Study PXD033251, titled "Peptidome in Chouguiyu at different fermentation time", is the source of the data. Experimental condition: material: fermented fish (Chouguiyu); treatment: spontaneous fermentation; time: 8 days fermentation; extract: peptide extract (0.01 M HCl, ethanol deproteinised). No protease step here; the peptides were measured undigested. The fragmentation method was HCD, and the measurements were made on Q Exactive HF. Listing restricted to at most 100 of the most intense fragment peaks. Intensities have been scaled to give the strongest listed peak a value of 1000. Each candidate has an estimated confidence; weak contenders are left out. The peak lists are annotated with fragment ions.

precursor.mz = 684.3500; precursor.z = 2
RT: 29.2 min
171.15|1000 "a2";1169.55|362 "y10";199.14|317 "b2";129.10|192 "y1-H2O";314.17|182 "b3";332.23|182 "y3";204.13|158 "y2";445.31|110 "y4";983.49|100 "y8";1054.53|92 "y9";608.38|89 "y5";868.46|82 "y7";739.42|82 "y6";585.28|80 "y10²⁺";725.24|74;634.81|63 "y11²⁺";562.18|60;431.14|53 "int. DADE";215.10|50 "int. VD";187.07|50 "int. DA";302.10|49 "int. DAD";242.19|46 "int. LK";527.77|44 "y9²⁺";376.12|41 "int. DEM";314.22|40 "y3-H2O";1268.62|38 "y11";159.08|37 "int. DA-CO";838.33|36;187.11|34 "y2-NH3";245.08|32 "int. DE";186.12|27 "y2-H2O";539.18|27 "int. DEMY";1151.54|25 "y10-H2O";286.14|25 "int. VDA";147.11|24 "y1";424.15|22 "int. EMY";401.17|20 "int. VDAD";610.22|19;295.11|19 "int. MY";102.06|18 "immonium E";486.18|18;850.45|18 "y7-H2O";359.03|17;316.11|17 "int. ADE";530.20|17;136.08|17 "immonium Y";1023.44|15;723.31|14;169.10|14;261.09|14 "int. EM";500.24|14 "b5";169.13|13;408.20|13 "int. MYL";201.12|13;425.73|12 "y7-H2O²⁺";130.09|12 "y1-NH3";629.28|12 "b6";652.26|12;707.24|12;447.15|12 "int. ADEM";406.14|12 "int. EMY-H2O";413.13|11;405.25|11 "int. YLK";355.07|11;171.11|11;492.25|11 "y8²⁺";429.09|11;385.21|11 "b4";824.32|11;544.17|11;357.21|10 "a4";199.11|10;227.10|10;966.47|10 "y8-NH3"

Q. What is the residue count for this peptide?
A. A total of 12 residues.

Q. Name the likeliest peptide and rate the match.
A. VVDADEMYLKGK [secure, 99%]

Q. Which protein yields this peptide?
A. Fast skeletal muscle myosin heavy chain isoform 2 (G0YU49), residues 40 to 51; the same sequence is also encoded elsewhere (other genes: 4).

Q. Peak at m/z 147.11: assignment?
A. At m/z 147.11 the ion is y1, which denotes the last residue (K), charge 1+.

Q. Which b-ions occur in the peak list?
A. b2, b3, b4, b5 and b6.